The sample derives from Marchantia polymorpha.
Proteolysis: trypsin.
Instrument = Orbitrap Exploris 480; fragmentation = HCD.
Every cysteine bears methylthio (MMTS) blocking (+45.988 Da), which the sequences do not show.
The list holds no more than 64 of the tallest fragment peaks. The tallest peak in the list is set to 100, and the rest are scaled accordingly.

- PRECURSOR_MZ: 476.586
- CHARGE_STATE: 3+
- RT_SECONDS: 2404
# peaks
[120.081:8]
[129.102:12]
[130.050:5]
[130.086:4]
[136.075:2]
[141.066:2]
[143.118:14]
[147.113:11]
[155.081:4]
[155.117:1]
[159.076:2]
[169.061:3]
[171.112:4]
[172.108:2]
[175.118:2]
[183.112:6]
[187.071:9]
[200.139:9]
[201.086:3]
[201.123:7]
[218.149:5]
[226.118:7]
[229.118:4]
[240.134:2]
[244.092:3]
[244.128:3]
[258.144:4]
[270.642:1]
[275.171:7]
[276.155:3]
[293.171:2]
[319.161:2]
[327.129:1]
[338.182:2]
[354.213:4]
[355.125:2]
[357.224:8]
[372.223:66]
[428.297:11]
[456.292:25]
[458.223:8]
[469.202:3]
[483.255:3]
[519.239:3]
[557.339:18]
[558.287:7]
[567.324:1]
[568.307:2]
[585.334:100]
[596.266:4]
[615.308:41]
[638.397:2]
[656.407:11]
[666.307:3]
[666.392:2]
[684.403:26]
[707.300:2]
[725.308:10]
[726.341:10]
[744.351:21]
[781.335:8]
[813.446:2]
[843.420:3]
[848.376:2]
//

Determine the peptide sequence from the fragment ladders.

The precursor, m/z 476.586 with charge state 3+, has neutral mass 1426.736 Da.

y ladder from the C-terminus, baseline water + proton = 19.018:
y1 147.113: +128.095 = K
y2 218.149: +71.036 = A
y3 275.171: +57.022 = G
y4 372.223: +97.052 = P
y? 558.287: +186.064 = a gap (could be W, or A + D, or E + G, in either order)
y? 615.308: +57.021 = G
y? 744.351: +129.043 = E
y? 843.420: +99.069 = V
Last y ion to whole peptide (MH+): 584.32 = residues not identified by this step

b ions, from the N-terminus, starting at a proton (1.007):
b? 357.224: +356.217 = residues not identified by this step
b? 456.292: +99.068 = V
b? 585.334: +129.042 = E
b? 684.403: +99.069 = V
b? 813.446: +129.043 = E

Sequence with mass gaps: [356.217]VEVEG[186.064]PGAK.

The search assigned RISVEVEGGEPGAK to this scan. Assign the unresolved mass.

The gap of 356.217 is RIS, calculated 356.217.
The gap of 186.064 is GE, calculated 186.064.
Calculated mass 1426.742 Da; observed 1426.736 Da.

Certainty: secure
Fragment assignments: y1-H2O at 129.102, y1-NH3 at 130.086, y1 at 147.113, int. PG at 155.081, int. EG-CO at 159.076, int. EG-H2O at 169.061, int. EG at 187.071, y2-H2O at 200.139, y2-NH3 at 201.123, y2 at 218.149, int. PGA at 226.118, int. VE at 229.118, int. EGG at 244.092, y3-NH3 at 258.144, y6-H2O^2 at 270.642, y3 at 275.171, b5^2 at 293.171, y4-H2O at 354.213, b3 at 357.224, y4 at 372.223, a4 at 428.297, b4 at 456.292, y5-H2O at 483.255, a5 at 557.339, y6 at 558.287, b5-H2O at 567.324, b5-NH3 at 568.307, b5 at 585.334, y7 at 615.308, a6 at 656.407, b6-H2O at 666.392, b6 at 684.403, y8-H2O at 726.341, y8 at 744.351, b7 at 813.446, y9 at 843.420